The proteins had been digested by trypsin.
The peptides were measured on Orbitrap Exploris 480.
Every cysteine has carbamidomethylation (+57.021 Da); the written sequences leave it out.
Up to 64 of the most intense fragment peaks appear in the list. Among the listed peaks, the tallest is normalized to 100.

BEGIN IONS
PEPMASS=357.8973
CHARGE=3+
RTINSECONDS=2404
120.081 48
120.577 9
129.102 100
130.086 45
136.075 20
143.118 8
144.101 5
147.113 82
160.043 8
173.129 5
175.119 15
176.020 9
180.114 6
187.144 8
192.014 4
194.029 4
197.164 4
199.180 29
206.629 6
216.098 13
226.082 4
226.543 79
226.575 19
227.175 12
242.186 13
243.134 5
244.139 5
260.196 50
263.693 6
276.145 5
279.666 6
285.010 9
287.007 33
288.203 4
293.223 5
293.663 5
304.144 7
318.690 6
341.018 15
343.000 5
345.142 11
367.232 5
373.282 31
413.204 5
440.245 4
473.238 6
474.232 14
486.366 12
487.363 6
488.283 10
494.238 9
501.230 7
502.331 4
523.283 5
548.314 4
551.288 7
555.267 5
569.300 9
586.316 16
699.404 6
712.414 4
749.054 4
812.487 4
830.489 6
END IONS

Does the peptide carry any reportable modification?
No.

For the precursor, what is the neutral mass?
Neutral mass: 1070.670 Da; formula: (m/z − 1.00728) × 3.

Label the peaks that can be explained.
147.113 is y1, 260.196 is y2, 373.282 is y3, 187.144 is y3^2, 486.366 is y4, 830.489 is y7, 242.186 is b2, 586.316 is b5, 293.663 is b5^2, 699.404 is b6, 812.487 is b7, 129.102 is y1-H2O, 130.086 is y1-NH3, 440.245 is b4-NH3, 345.142 is int. TNE, 473.238 is int. KTNE

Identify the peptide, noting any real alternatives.
LKTNELLLK (confident)

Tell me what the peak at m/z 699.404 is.
You are looking at b6 at m/z 699.404, which corresponds to the first 6 residues (LKTNEL), charge 1+.